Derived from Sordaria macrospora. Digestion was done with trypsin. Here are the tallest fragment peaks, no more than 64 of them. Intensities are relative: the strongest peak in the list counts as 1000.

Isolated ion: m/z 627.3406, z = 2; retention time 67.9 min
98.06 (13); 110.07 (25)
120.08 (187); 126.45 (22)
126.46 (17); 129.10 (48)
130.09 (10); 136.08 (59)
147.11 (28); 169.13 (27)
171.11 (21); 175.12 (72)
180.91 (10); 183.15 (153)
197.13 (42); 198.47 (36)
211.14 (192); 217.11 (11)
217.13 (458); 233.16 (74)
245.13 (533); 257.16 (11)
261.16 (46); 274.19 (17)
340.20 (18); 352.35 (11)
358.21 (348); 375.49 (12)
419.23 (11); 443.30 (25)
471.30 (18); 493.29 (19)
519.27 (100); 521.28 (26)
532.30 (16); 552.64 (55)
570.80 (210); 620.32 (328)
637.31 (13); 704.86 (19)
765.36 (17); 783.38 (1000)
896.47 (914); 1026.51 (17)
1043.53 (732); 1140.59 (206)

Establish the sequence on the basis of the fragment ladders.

A precursor at m/z 627.3406 with charge 2+ means a neutral mass of 1252.667 Da.

Stepping through the y ions from the C-terminus, beginning from water plus a proton (19.018):
y1 175.12: +156.10 = R
y2 274.19: +99.07 = V
y4 519.27: +245.08 = perhaps M + N (order unknown)
y5 620.32: +101.05 = T
y6 783.38: +163.06 = Y
y7 896.47: +113.09 = L/I
y8 1043.53: +147.06 = F
y9 1140.59: +97.06 = P
Last y -> MH+ (whole peptide): 113.08 = L/I

b ladder from the N-terminus, baseline proton = 1.007:
b2 211.14: +210.13 = perhaps L/I + P (order unknown)
b3 358.21: +147.07 = F
b4 471.30: +113.09 = L/I

Partial sequence: LPFLYT[gap 245.08]VR. Each L may be isoleucine.

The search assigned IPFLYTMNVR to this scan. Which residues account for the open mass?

MN accounts for the 245.08 gap (calc. 245.083).
Calculated mass 1252.664 Da; observed 1252.667 Da.

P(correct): 99%
Identified fragments:
y6: 783.38
y7: 896.47
y8: 1043.53
internal PF: 245.13
internal PF-CO: 217.13
b3: 358.21
y5: 620.32
y9^2: 570.80
y9: 1140.59
b2: 211.14
imm. F: 120.08
a2: 183.15
y4: 519.27
internal FL-CO: 233.16
y1: 175.12
imm. Y: 136.08
internal FL: 261.16
a4: 443.30
b3-H2O: 340.20
b4: 471.30
y2: 274.19
y8-NH3: 1026.51
y2-NH3: 257.16